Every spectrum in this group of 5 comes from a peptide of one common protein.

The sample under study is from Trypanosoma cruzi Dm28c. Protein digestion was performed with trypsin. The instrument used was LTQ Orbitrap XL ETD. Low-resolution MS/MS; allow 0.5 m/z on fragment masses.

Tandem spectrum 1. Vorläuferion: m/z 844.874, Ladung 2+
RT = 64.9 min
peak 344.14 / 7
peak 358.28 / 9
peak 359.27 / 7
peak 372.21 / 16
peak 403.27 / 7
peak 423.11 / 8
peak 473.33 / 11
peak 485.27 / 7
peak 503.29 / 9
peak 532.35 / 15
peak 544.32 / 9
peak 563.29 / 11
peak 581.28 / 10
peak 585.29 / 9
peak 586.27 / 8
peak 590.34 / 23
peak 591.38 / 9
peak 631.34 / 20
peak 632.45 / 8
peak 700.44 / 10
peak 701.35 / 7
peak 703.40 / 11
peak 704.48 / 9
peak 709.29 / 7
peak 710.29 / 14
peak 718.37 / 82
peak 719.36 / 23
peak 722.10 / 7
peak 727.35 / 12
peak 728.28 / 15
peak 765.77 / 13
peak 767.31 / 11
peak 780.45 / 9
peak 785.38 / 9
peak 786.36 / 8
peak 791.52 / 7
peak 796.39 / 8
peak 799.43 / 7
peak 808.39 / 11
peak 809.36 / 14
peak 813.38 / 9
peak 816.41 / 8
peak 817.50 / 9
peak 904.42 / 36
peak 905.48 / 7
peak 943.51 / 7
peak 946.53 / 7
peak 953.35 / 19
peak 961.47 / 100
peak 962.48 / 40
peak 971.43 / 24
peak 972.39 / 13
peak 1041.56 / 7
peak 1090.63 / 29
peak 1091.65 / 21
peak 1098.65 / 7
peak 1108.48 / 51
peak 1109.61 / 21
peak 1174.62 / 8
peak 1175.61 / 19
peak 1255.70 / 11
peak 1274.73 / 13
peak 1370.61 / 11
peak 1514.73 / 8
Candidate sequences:
- SAC[Carbamidomethyl]DFFGWSVEEVR: near certain
Annotation:
403.27 → y3
532.35 → y4
563.29 → b5-18
581.28 → b5
631.34 → y5
632.45 → y5 M+1
710.29 → b6-18
718.37 → y6
719.36 → y6 M+1
728.28 → b6
765.77 → y12(2+)
767.31 → b7-18
785.38 → b7
904.42 → y7
905.48 → y7 M+1
943.51 → y8-18
953.35 → b8-18
961.47 → y8
962.48 → y8 M+1
971.43 → b8
972.39 → b8 M+1
1108.48 → y9
1109.61 → y9 M+1
1255.70 → y10
1370.61 → y11
1514.73 → b13

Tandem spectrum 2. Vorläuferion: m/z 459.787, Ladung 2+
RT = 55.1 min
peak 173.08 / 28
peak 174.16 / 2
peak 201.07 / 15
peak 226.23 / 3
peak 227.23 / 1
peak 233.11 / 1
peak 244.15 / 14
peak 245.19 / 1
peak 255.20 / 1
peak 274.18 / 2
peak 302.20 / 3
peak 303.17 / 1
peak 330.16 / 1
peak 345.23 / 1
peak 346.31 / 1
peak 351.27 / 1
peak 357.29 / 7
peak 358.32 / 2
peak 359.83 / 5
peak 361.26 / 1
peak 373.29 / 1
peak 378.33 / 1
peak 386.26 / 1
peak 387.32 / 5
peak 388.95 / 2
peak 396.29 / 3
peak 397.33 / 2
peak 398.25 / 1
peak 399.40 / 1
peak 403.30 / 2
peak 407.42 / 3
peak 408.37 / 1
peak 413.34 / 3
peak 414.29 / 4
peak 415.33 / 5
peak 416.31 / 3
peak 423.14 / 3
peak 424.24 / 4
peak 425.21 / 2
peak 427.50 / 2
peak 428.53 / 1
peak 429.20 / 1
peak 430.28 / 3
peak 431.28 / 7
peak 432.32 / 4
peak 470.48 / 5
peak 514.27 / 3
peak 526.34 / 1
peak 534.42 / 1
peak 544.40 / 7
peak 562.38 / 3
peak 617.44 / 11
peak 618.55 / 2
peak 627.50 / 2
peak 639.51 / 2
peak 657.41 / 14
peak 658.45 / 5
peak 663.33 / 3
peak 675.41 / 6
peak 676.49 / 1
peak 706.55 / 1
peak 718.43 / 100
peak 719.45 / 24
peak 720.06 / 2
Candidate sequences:
- SITFLIPK: near certain
Annotation:
173.08 → a2
201.07 → b2
226.23 → y2-18
244.15 → y2
274.18 → a3
302.20 → b3
357.29 → y3
358.32 → y3 M+1
359.83 → y6(2+)
431.28 → b4-18
470.48 → y4
544.40 → b5-18
562.38 → b5
617.44 → y5
618.55 → y5 M+1
657.41 → b6-18
658.45 → b6-18 M+1
675.41 → b6
676.49 → b6 M+1
718.43 → y6
719.45 → y6 M+1

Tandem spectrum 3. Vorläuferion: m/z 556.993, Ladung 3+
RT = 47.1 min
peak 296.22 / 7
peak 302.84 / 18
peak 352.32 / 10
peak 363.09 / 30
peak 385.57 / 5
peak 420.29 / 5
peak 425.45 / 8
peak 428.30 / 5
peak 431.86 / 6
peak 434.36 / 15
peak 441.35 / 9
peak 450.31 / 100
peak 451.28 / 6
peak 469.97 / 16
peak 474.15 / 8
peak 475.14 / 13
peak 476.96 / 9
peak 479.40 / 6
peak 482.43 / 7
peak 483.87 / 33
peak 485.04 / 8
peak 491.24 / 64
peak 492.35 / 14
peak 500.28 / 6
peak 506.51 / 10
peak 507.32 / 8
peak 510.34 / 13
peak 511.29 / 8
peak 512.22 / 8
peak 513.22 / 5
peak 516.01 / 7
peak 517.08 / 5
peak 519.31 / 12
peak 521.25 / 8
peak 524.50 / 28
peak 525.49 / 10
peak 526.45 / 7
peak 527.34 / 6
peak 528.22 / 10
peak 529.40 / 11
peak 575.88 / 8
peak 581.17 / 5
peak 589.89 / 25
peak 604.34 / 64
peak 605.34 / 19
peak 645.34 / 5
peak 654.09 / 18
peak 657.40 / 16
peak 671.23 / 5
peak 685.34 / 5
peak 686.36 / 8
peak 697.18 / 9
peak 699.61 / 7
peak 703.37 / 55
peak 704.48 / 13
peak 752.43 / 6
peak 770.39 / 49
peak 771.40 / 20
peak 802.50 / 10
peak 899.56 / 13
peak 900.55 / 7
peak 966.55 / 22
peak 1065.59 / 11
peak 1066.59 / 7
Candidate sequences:
- LKNSVDIPVVIQSTR: near certain
Annotation:
302.84 → y5(2+)
352.32 → y6(2+)
363.09 → y3
425.45 → b8-18(2+)
434.36 → b8(2+)
441.35 → y8-18(2+)
450.31 → y8(2+)
483.87 → b9(2+)
491.24 → y4
492.35 → y4 M+1
519.31 → y14(3+)
524.50 → b10-18(2+)
589.89 → b11(2+)
604.34 → y5
605.34 → y5 M+1
654.09 → b12(2+)
657.40 → b6 or y12(2+)
685.34 → y6-18
686.36 → y6-17
703.37 → y6
704.48 → y6 M+1
752.43 → b7-18
770.39 → b7
771.40 → b7 M+1
802.50 → y7
899.56 → y8
900.55 → y8 M+1
966.55 → b9
1065.59 → b10
1066.59 → b10 M+1

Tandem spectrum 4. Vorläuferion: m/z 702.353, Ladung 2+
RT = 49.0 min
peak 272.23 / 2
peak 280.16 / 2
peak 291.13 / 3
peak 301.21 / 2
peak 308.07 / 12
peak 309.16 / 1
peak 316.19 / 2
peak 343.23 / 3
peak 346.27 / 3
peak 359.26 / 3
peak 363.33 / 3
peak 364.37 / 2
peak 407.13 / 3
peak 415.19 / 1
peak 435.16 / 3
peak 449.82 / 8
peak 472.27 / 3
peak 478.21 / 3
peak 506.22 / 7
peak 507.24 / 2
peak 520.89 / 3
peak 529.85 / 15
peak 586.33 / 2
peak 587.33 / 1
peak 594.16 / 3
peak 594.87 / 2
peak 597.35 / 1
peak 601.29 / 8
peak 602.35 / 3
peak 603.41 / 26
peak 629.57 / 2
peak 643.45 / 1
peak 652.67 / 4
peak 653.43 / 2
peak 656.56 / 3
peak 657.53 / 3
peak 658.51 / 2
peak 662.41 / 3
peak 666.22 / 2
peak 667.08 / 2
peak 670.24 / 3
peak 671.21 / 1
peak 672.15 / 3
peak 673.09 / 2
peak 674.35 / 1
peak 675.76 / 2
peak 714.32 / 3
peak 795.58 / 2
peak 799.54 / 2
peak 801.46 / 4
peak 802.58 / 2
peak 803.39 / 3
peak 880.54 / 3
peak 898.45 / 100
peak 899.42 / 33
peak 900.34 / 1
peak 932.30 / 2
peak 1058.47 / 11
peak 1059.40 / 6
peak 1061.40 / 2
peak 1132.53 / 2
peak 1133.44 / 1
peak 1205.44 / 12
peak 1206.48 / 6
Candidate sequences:
- VVFC[Carbamidomethyl]PSLEEAPR: near certain
Annotation:
272.23 → y2
343.23 → y3
346.27 → b3
449.82 → y8(2+)
472.27 → y4
478.21 → a4
506.22 → b4
507.24 → b4 M+1
529.85 → y9(2+)
601.29 → y5
602.35 → y5 M+1
603.41 → b5 or y10(2+)
662.41 → a6
714.32 → y6
801.46 → y7
802.58 → y7 M+1
803.39 → b7
880.54 → y8-18
898.45 → y8
899.42 → y8 M+1
1058.47 → y9
1059.40 → y9 M+1
1132.53 → b10
1133.44 → b10 M+1
1205.44 → y10
1206.48 → y10 M+1

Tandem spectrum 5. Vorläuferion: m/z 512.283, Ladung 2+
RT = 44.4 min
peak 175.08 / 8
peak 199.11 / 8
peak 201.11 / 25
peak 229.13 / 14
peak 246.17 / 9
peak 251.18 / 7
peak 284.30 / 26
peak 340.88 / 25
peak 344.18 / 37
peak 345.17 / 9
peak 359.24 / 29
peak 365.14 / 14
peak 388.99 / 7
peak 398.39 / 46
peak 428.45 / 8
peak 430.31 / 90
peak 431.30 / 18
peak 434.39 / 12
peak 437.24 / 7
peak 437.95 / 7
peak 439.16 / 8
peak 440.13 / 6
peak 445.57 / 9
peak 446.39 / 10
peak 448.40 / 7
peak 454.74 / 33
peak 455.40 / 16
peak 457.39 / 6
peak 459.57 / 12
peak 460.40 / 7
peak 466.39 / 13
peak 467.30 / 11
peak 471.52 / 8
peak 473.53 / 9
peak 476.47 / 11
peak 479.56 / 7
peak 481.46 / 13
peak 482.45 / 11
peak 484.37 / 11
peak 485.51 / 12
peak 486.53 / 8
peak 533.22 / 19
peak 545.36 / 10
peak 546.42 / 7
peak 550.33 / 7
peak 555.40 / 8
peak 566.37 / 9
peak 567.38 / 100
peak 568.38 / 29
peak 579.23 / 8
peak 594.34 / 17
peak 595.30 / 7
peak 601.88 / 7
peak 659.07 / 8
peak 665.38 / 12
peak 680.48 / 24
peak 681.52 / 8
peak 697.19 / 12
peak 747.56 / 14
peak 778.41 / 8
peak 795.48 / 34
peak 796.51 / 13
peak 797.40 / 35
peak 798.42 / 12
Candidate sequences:
- DLDLHAIAR: near certain
Annotation:
175.08 → y1
201.11 → a2
229.13 → b2
246.17 → y2
284.30 → y5(2+)
340.88 → y6(2+)
344.18 → b3
359.24 → y3
398.39 → y7(2+)
430.31 → y4
431.30 → y4 M+1
439.16 → b4-18
454.74 → y8(2+)
457.39 → b4
550.33 → y5-17
566.37 → a5
567.38 → y5
568.38 → y5 M+1
594.34 → b5
595.30 → b5 M+1
665.38 → b6
680.48 → y6
681.52 → y6 M+1
778.41 → b7
795.48 → y7
796.51 → y7 M+1

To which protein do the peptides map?
Phosphoglycerate kinase (TCDM_02085, V5BX24).

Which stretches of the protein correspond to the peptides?
SACDFFGWSVEEVR (33-46), SITFLIPK (49-56), LKNSVDIPVVIQSTR (72-86), VVFCPSLEEAPR (207-218), DLDLHAIAR (370-378).

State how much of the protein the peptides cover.
They account for 58 of the protein's 527 residues (11%).